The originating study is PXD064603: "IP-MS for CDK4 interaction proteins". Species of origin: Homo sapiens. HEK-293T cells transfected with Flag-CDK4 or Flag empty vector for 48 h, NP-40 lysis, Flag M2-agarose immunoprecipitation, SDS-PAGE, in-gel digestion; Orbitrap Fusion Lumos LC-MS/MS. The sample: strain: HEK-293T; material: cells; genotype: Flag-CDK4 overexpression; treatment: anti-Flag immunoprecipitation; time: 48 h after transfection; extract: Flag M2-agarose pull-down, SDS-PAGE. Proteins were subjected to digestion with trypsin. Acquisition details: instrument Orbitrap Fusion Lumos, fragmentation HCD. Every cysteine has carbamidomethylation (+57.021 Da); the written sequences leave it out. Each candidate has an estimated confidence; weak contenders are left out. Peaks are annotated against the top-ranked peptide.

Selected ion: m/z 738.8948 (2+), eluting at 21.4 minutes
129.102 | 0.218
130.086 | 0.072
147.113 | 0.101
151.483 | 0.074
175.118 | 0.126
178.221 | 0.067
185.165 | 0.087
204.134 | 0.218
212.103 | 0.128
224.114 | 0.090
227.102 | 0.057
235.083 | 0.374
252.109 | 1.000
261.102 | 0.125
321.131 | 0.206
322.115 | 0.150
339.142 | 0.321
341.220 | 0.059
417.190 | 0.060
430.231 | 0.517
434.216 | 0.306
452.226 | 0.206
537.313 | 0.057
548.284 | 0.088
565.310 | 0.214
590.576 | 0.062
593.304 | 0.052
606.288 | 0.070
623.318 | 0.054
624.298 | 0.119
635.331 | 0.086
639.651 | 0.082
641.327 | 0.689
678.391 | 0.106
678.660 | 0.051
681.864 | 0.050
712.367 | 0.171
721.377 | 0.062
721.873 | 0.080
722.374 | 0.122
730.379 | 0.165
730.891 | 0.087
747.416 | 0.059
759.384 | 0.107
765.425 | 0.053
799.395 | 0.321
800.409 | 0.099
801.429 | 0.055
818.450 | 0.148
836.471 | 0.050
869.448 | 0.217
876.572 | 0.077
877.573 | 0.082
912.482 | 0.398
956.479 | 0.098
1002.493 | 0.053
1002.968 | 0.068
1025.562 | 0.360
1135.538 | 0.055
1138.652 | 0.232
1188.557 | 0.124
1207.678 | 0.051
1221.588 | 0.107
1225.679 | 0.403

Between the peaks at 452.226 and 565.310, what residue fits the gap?
A difference of 113.084 is observed; it matches leucine or isoleucine (L/I), residue mass 113.084.

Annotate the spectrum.
y(1) +K = 147.11, y(2) +G = 204.13, y(4) +PE = 430.23, y(6) +PN = 641.33, y(7) +A = 712.37, y(8) +S = 799.40, y(9) +L = 912.48, y(10) +I = 1025.56, y(11) +I = 1138.65, y(12) +S = 1225.68, y(13)++ +H = 681.86, b(2) +NH = 252.11, b(3) +S = 339.14, b(4) +I = 452.23, b(5) +I = 565.31, b(6) +L = 678.39, b(7) +S = 765.43, b(8) +A = 836.47, y(1)-H2O = 129.10, y(1)-NH3 = 130.09, y(6)-H2O = 623.32, y(6)-NH3 = 624.30, y(12)-H2O = 1207.68, b(2)-NH3 = 235.08, b(3)-H2O = 321.13, b(3)-NH3 = 322.12, b(4)-H2O = 434.22, b(5)-NH3 = 548.28, b(7)-H2O = 747.42, b(8)-H2O = 818.45, a(2) = 224.11, a(5) = 537.31, parent-NH3++ = 730.38, int. PN = 212.10, int. PE = 227.10

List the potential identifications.
NHSIILSAPNPEGK (confidence 0.99)

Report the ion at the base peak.
The annotation at m/z 252.109 is b(2), which stands for the first 2 residues (NH), charge 1+.

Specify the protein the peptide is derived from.
Syntaxin-2 (STX2, P32856), residues 56 to 69.